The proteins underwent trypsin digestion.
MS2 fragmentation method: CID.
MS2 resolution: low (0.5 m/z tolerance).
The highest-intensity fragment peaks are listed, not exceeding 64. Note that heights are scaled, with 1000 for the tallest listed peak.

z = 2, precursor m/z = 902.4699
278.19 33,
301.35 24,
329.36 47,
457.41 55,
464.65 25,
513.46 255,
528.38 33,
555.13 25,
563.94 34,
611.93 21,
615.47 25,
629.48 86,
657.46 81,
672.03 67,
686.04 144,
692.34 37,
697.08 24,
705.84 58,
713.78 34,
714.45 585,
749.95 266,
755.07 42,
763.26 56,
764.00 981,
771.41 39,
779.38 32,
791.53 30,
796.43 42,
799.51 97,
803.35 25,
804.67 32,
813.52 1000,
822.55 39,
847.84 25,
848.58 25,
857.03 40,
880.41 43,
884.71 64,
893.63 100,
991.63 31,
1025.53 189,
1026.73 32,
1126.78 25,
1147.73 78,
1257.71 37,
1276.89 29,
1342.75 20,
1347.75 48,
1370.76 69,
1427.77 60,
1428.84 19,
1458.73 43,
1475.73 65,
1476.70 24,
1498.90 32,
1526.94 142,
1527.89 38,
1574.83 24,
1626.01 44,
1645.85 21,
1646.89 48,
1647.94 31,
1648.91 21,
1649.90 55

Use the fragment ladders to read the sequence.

With a charge of 2+, the precursor at m/z 902.4699 amounts to 1802.925 Da as a neutral molecule.

y series | from C-terminus | start H2O + H+ (19.018):
y2 278.19: +259.17 = possibly C(+57.02) + V, or M + Q
y(n) 779.38: +501.19 = a gap of unknown composition
y(n) 991.63: +212.25 = possibly D + P, or L/I + V
y(n) 1147.73: +156.10 = R
y(n) 1347.75: +200.02 = possibly A + E, or L/I + S, or T + V
y(n) 1475.73: +127.98 = Q
MH+ exceeds the last y ion by 328.20, corresponding to V with the terminal +229.16

With a proton (1.007) as the starting point, the b ladder from the N-terminus reads:
b1 329.36: +328.35 = V with the terminal +229.16
b2 457.41: +128.05 = Q
b3 528.38: +70.97 = A
b4 657.46: +129.08 = E
b5 813.52: +156.06 = R
b7 1025.53: +212.01 = possibly D + P, or L/I + V
b8 1126.78: +101.25 = T
b9 1257.71: +130.93 = M
b10 1370.76: +113.05 = L/I
b11 1427.77: +57.01 = G
b12 1526.94: +99.17 = V
b13 1626.01: +99.07 = V
Beyond the last b ion, up to the whole peptide (MH+, less water): 159.91 = C(+57.02)

Reading, N- to C-terminus: [TMT6plex]-VQAER<gap 212.01>TMLGVVC[Carbamidomethyl] (unresolved stretches are given as masses). I and L are not distinguished.

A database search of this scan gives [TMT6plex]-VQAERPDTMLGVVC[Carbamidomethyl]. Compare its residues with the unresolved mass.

Gap 212.01 -> PD (212.080)
Calculated mass 1802.922 Da; observed 1802.925 Da.

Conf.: near certain, 99%
Assignments: 278.19 -> y2; 301.35 -> a1; 329.36 -> b1; 457.41 -> b2; 513.46 -> b7 2+; 528.38 -> b3; 629.48 -> a4; 657.46 -> b4; 686.04 -> b10 2+; 714.45 -> b11 2+; 764.00 -> b12 2+; 779.38 -> y7; 796.43 -> b5-NH3; 813.52 -> b5; 991.63 -> y9; 1025.53 -> b7; 1026.73 -> b7 isotope; 1126.78 -> b8; 1147.73 -> y10; 1257.71 -> b9; 1342.75 -> a10; 1347.75 -> y12; 1370.76 -> b10; 1427.77 -> b11; 1428.84 -> b11 isotope; 1458.73 -> y13-NH3; 1475.73 -> y13; 1476.70 -> y13 isotope; 1498.90 -> a12; 1526.94 -> b12; 1527.89 -> b12 isotope; 1626.01 -> b13